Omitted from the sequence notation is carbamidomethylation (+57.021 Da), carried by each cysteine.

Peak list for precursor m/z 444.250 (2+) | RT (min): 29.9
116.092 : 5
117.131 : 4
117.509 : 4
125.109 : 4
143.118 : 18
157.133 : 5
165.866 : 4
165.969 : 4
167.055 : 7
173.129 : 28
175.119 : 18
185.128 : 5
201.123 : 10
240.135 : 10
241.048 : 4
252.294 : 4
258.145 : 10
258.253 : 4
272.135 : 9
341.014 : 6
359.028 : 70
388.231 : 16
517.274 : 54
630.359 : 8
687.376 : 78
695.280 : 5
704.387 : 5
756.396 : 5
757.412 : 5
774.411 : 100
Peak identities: 173.129: a2+, 175.119: y1+, 201.123: b2+, 240.135: b3-H2O+, 258.145: b3+, 272.135: y2-NH3+, 388.231: y3+, 517.274: y4+, 630.359: y5+, 687.376: y6+, 756.396: y7-H2O+, 774.411: y7+
Best hit: LSGIEVNR [near certain]
Matched intensity: 68% | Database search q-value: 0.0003 | Protein: Large ribosomal subunit protein bL20 (rplT, A0A1Y0XB32) | Protein positions: 85-92 | Order not fixed by the main ion series: V6-N7

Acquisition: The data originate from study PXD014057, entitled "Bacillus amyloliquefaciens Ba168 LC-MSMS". This one is from Bacillus amyloliquefaciens. Sample conditions: strain: Ba168 (CGMCC 6462); material: culture supernatant proteins; medium: inorganic nitrogen medium (glucose, ammonium sulfate); time: 72 h; extract: ammonium sulfate precipitate, tryptic digest. The proteins were cleaved with trypsin. Run on Q Exactive.